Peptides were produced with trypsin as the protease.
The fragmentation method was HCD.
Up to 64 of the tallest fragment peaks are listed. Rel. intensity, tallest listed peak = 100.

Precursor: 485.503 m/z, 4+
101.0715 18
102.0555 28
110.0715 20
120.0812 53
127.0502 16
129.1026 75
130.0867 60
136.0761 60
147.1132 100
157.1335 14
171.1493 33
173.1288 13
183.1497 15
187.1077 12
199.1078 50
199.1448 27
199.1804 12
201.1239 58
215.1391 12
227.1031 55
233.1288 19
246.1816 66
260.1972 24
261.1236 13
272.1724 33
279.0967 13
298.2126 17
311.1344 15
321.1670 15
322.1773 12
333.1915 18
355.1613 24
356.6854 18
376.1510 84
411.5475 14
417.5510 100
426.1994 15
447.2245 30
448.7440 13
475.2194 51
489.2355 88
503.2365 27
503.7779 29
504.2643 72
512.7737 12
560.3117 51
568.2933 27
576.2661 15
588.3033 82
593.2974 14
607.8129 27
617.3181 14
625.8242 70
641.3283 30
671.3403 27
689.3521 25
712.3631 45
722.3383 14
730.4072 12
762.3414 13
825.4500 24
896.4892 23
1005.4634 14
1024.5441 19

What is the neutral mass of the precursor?
Taking the proton mass 1.00728 off the m/z and then multiplying by 4 gives 1937.983 Da.

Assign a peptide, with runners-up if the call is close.
1. LPYDVTPEQALAHEEVK, probability 0.99

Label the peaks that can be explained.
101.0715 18 immonium Q
102.0555 28 immonium E
110.0715 20 immonium H
120.0812 53 unassigned
127.0502 16 unassigned
129.1026 75 y1-H2O+
130.0867 60 y1-NH3+
136.0761 60 immonium Y
147.1132 100 y1+
157.1335 14 unassigned
171.1493 33 unassigned
173.1288 13 int. VT-CO
183.1497 15 a2+
187.1077 12 unassigned
199.1078 50 int. TP
199.1448 27 unassigned
199.1804 12 unassigned
201.1239 58 int. VT
215.1391 12 unassigned
227.1031 55 int. PE
233.1288 19 int. PY-CO
246.1816 66 y2+
260.1972 24 unassigned
261.1236 13 int. PY
272.1724 33 unassigned
279.0967 13 int. YD
298.2126 17 unassigned
311.1344 15 unassigned
321.1670 15 y5++
322.1773 12 unassigned
333.1915 18 unassigned
355.1613 24 int. PEQ
356.6854 18 y6++
376.1510 84 int. PYD
411.5475 14 unassigned
417.5510 100 y11+++
426.1994 15 int. PEQA
447.2245 30 unassigned
448.7440 13 y8++
475.2194 51 int. PYDV
489.2355 88 b4+
503.2365 27 unassigned
503.7779 29 unassigned
504.2643 72 y4+
512.7737 12 y9++
560.3117 51 a5+
568.2933 27 y10-H2O++
576.2661 15 int. PYDVT
588.3033 82 b5+
593.2974 14 unassigned
607.8129 27 unassigned
617.3181 14 unassigned
625.8242 70 y11++
641.3283 30 y5+
671.3403 27 b6-H2O+
689.3521 25 b6+
712.3631 45 y6+
722.3383 14 unassigned
730.4072 12 unassigned
762.3414 13 unassigned
825.4500 24 y7+
896.4892 23 y8+
1005.4634 14 unassigned
1024.5441 19 y9+

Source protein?
Ras GTPase-activating-like protein IQGAP1 (IQGAP1, P46940), residues 1112 to 1128.

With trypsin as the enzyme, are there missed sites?
Missed sites: 0.

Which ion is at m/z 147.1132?
What appears at m/z 147.1132 is y1+, namely the last residue (K), charge 1+.